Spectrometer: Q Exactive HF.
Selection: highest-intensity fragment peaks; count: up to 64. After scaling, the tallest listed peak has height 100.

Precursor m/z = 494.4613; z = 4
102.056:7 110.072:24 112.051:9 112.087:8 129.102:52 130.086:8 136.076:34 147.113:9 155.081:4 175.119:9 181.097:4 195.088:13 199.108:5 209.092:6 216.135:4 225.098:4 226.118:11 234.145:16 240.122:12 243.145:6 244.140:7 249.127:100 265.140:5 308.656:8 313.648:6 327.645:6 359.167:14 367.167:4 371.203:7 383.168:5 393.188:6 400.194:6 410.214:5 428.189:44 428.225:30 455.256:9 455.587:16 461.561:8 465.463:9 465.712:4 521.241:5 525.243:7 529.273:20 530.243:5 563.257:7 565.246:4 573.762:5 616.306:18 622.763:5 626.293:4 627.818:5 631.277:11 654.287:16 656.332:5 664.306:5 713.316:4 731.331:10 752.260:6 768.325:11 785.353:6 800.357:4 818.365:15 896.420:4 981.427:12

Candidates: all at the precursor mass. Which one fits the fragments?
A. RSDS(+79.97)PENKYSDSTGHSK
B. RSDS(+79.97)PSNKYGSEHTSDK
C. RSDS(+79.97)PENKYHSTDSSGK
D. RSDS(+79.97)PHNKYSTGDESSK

Answer A: RSDS(+79.97)PENKYSDSTGHSK. Number of matched b and y ions: 14 for A, 3 for B, 6 for C and 5 for D.

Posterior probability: 99%
Fragment ions: immonium E 102.06, immonium H 110.07, immonium R-NH3 112.09, y1-H2O 129.10, y1-NH3 130.09, immonium Y 136.08, y1 147.11, GH internal 195.09, y2-H2O 216.14, HS internal 225.10, y2 234.15, NK internal 243.15, b2 244.14, y5++ 265.14, y6++ 308.66, b6-H3PO4++ 327.65, b3 359.17, y3 371.20, STGH internal 383.17, y4-H2O 410.21, b4-H3PO4 428.19, y4 428.23, b5-H3PO4 525.24, y5 529.27, b9-H3PO4++ 530.24, b10-H3PO4++ 573.76, y6 616.31, b11-H3PO4++ 631.28, b6-H3PO4 654.29, y7-H2O 713.32, y7 731.33, b6 752.26, b7-H3PO4 768.33, y8-H2O 800.36, y8 818.37, b8-H3PO4 896.42, y9 981.43